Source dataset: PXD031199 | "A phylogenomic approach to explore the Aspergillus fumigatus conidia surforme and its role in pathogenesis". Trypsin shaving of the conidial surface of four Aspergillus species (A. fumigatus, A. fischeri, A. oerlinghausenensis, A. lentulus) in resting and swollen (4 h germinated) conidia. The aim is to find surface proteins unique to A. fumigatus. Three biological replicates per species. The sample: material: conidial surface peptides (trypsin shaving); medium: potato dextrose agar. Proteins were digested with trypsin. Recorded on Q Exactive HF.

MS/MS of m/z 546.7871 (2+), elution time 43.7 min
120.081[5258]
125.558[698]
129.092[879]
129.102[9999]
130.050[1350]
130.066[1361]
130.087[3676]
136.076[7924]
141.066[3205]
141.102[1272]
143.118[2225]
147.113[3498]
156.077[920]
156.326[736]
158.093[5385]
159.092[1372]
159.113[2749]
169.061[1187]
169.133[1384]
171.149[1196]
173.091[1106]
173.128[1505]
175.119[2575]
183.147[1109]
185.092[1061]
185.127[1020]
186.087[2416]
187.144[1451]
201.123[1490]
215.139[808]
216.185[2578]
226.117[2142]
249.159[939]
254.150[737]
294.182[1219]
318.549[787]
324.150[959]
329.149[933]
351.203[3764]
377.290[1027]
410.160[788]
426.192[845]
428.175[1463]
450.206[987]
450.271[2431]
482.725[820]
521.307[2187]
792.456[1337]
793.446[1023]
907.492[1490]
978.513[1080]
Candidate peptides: {"NADGTLAVGFK": 0.99}
PTMs: none | Formula: C48H77N13O16 | Precursor error: -1.4 ppm | Explained intensity: 44% | Bond coverage: 7 of 10 | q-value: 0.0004 | Protein match: Prenylcysteine lyase, putative (AFUA_3G09330, Q4WXF5) | Neutral mass: 1091.560 Da | Order not shown by the fragments: N1-A2, G4-L6
What each peak is: 120.081 -> Imm-F, 129.102 -> y1-H2O, 130.087 -> y1-NH3, 147.113 -> y1, 158.093 -> a2, 169.061 -> b2-NH3, 186.087 -> b2, 294.182 -> y2, 351.203 -> y3, 450.271 -> y4, 521.307 -> y5, 792.456 -> y8, 907.492 -> y9